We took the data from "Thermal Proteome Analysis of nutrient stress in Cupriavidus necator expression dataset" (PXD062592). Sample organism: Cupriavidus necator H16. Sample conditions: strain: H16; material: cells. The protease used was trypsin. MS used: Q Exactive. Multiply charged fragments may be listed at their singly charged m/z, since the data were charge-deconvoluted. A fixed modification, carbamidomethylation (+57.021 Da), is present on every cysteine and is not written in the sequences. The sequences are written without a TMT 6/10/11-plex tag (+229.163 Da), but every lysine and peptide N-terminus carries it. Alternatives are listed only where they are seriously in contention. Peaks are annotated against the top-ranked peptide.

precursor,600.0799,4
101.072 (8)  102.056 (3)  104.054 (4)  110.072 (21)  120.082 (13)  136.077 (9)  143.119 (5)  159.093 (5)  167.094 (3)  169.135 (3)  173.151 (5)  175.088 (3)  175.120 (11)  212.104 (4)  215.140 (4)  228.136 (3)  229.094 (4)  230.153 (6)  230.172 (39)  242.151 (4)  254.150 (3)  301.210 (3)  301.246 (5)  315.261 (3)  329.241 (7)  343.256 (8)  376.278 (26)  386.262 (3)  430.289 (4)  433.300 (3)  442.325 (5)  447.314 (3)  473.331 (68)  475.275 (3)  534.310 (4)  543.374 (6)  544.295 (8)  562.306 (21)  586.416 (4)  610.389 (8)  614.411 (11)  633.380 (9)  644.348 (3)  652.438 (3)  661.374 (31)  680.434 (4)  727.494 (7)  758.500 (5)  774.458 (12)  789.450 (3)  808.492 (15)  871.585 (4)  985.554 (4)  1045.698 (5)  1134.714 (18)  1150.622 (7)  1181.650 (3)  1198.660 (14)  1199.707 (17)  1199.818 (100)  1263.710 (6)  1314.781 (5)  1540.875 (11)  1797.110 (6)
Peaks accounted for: 376.278 y(1)+ +K | 473.331 y(2)+ +P | 610.389 y(3)+ +H | 808.492 y(5)+ +PT | 1150.622 y(8)+ +NNN | 1263.710 y(9)+ +I | 475.275 b(3)+ +GST | 562.306 b(4)+ +S | 661.374 b(5)+ +V | 774.458 b(6)+ +L | 544.295 b(4)-H2O+ | 985.554 b(8)-H2O+ | 534.310 a(4)+ | 633.380 a(5)+ | 101.072 Q immonium | 104.054 M immonium | 110.072 H immonium | 230.172 whole tag
Putative peptide: GSTSVLQTMINNNPTHPK
Confidence: near certain
Mods: only the fixed ones
Molecular formula: C97[13C]8H175N27[15N]2O32S
Calculated monoisotopic mass: 2396.2888 Da
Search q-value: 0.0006
Protein: Cell division coordinator CpoB (cpoB, Q0K7W7)
Protein's organism: Cupriavidus necator
Measured neutral mass: 2396.290 Da